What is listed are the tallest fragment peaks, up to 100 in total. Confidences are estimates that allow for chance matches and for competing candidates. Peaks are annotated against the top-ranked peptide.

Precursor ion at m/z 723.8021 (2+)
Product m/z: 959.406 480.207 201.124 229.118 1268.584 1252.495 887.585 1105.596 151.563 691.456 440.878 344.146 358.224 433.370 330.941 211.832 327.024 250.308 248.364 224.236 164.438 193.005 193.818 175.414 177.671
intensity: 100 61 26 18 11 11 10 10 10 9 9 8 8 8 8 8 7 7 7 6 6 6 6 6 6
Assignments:
y9: 959.406
y9²⁺: 480.207
b2: 229.118
b3: 344.146
a2: 201.124
Peptide matches:
1) DLDGSPEAGDGEER (about even)
Measured neutral mass: 1445.590 Da

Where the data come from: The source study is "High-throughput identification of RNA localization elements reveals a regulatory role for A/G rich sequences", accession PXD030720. The sample was obtained from Mus musculus. Conditions of this sample: material: RNA pull-down eluate from differentiated neuronal cell lysate; extract: desthiobiotinylated RNA affinity purification. Proteolytic enzyme: trypsin. These spectra were measured on Q Exactive HF. Multiply charged fragments may be listed at their singly charged m/z, since the data were charge-deconvoluted.